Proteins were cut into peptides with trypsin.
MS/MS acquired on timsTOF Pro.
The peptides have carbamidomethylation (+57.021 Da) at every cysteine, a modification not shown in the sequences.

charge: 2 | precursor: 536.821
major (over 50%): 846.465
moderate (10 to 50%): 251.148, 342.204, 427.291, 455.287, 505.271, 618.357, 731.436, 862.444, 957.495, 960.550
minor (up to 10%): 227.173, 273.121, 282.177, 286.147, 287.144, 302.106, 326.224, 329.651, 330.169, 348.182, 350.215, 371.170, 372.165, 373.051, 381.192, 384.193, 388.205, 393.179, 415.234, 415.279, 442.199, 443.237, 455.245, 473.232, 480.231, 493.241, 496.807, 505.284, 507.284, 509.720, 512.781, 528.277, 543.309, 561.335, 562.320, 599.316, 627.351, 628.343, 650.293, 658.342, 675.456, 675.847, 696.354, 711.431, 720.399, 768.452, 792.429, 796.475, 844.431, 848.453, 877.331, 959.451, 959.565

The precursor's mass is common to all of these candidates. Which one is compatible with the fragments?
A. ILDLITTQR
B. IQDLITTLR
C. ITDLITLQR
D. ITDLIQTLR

A - ILDLITTQR. Matched b and y ions stand at 8 for A, 1 for B, 2 for C and 2 for D.

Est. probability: 99%
Assigned peaks:
227.173: b2
286.147: y2-NH3
342.204: b3
427.291: a4
455.287: b4
505.271: y4
618.357: y5
731.436: y6
846.465: y7
959.565: y8